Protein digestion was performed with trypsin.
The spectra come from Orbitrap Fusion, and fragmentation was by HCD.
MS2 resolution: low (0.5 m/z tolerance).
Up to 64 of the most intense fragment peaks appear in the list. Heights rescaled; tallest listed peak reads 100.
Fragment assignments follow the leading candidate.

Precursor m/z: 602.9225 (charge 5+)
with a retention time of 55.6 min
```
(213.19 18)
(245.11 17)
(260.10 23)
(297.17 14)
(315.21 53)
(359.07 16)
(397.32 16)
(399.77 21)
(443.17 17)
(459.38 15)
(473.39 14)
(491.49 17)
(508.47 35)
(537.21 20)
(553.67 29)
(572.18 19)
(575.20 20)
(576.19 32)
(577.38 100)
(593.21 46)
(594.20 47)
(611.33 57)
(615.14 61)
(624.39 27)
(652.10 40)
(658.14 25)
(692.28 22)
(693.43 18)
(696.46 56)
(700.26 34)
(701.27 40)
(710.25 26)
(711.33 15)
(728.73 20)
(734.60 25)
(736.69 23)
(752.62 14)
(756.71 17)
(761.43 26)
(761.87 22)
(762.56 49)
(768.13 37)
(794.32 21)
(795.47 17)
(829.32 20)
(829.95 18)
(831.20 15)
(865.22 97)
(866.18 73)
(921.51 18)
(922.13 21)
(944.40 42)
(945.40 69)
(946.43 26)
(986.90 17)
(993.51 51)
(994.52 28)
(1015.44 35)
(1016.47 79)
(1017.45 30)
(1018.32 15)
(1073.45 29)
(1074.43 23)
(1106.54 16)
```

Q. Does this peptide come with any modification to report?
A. No, none to report.

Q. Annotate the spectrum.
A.
y3	315.21
y6	624.39
y7	752.62
y13²⁺	736.69
y13³⁺	491.49
y15²⁺	829.95
y15³⁺	553.67
y16²⁺	865.22
y16³⁺	577.38
y17²⁺	921.51
y19³⁺	696.46
y21³⁺	768.13
b5	611.33
b6	710.25
b19²⁺	1073.45
b5-H2O	593.21
b6-H2O	692.28
b14-H2O²⁺	761.43
y3-H2O or b5-H2O²⁺	297.17
y14²⁺ or b7-NH3	794.32
b6 iso1	711.33

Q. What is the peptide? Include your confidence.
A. QHDETVTNDEIAADLKEHVIKPVIPAK [confident]

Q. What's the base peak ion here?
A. The m/z 577.38 peak is y16³⁺, meaning the last 16 residues (AADLKEHVIKPVIPAK), charge 3+.

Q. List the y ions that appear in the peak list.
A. y3, y6, y7, y13, y15, y16, y17, y19 and y21.

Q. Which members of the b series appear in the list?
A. b5, b6 and b19.

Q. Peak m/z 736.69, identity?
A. mz=736.69; ion=y13²⁺; description=the last 13 residues (LKEHVIKPVIPAK), charge 2+